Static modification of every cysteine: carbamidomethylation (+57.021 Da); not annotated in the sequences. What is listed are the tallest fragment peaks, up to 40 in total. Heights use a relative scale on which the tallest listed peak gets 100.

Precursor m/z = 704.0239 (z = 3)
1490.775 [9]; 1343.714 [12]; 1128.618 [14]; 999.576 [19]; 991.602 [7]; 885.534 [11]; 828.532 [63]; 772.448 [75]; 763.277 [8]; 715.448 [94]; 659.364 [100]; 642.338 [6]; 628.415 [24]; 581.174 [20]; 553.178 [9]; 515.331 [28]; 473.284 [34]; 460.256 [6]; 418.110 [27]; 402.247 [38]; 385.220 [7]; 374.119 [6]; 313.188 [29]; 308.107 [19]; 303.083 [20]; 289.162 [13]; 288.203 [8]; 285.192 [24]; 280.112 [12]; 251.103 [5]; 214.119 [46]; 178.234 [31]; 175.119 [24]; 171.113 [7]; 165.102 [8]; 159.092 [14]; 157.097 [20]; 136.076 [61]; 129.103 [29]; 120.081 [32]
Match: (+43.01)-LGVFCFSQENIIWANLR (prob. 85%)
Bond coverage: 15 of 16; Observed mass: 2109.050 Da; Order not shown by the fragments: S7-Q8
Fragment annotation: 175.12 (y1), 288.20 (y2), 402.25 (y3), 473.28 (y4), 659.36 (y5), 772.45 (y6), 885.53 (y7), 999.58 (y8), 1128.62 (y9), 1343.71 (y11), 1490.78 (y12), 157.10 (b1), 214.12 (b2), 313.19 (b3), 460.26 (b4), 385.22 (y3-NH3), 642.34 (y5-NH3), 129.10 (a1), 285.19 (a3), 280.11 (internal FC-CO), 308.11 (internal FC), 120.08 (imm F), 159.09 (imm W)

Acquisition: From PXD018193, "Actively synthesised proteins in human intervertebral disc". The sample was sourced from Homo sapiens. Recorded for this sample: material: nucleus pulposus; treatment: ex vivo explant culture with heavy arginine and lysine in hypoxia (1% oxygen); time: 7 days; medium: arginine- and lysine-free alpha-MEM with 10% dialysed FBS, Arg6 and Lys4. Enzyme: trypsin. The peptide ions were fragmented by HCD; the mass spectrometer was Orbitrap Fusion Lumos.